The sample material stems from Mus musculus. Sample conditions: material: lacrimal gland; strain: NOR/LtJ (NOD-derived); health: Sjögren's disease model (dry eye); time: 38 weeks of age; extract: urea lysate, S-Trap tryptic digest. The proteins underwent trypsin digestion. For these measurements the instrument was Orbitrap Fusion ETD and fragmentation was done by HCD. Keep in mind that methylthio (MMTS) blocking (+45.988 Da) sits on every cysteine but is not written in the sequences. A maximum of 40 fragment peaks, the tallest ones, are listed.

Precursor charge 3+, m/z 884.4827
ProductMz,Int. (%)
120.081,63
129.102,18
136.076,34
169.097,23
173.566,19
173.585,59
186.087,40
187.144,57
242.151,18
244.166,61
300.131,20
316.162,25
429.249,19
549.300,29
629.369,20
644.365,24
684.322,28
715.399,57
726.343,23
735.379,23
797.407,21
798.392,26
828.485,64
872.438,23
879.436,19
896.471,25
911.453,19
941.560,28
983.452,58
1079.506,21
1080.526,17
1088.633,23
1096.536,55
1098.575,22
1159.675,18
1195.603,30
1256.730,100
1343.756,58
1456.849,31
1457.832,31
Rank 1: NANPSELEQIVLSPAFILAAESLPK (prob. 99%)
PTMs: none; Molecular formula: C120H195N29O38; Theoretical neutral mass: 2650.4218 Da; Precursor mass error: +1.7 ppm; Share of listed intensity explained: 65%; Cleavages seen: 15 of 24; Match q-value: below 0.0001; Residues the ladder does not order: N1-A2, P4-L7, E8-Q9, A20-L23, P24-K25
Fragment assignments: y2 (244.17) | y6 (644.37) | y7 (715.40) | y8 (828.49) | y9 (941.56) | y10 (1088.63) | y11 (1159.68) | y12 (1256.73) | y13 (1343.76) | y14 (1456.85) | b2 (186.09) | b3 (300.13) | b7 (726.34) | b9 (983.45) | b10 (1096.54) | b11 (1195.60) | y1-H2O (129.10) | b10-NH3 (1079.51) | int. PA (169.10) | int. QI (242.15) | int. PAFI (429.25) | int. PSELEQ (684.32) | imm. F (120.08)